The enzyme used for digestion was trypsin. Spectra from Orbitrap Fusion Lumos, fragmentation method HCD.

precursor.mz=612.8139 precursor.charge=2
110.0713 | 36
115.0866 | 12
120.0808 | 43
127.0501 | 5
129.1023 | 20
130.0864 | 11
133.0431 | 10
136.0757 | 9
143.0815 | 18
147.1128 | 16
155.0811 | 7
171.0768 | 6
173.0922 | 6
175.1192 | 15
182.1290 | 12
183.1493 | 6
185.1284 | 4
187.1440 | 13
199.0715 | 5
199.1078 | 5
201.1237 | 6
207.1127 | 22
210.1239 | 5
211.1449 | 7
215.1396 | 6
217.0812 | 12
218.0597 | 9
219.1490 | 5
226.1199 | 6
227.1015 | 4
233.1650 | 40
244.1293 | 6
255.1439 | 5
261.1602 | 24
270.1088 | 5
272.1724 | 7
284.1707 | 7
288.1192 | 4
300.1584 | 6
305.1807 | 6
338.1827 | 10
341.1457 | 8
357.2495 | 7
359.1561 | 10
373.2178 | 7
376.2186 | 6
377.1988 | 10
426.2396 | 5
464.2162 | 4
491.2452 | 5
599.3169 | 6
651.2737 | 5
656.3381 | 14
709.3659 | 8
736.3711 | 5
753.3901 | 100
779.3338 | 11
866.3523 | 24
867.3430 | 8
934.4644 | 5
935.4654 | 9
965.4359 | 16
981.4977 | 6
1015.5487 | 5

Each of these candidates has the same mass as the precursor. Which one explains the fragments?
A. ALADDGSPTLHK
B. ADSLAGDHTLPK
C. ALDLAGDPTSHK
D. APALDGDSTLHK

C, i.e. ALDLAGDPTSHK. Tally of matched b and y ions: 3 for A, 3 for B, 6 for C and 2 for D.

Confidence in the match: 95%
Peak assignments: 110.0713 -> Imm-H; 129.1023 -> y(1)-H2O+; 130.0864 -> y(1)-NH3+; 147.1128 -> y(1)+; 185.1284 -> b(2)+; 270.1088 -> internal-GDP; 284.1707 -> y(2)+; 300.1584 -> b(3)+; 341.1457 -> internal-AGDP; 656.3381 -> b(7)+; 753.3901 -> b(8)+
Likely co-fragmented peptide: LFVSGAC(cam)DASAK, charge 2, m/z 613.30; its peaks: 261.1602 -> b(2)+; 376.2186 -> y(4)+; 491.2452 -> y(5)+; 779.3338 -> y(8)+; 965.4359 -> y(10)+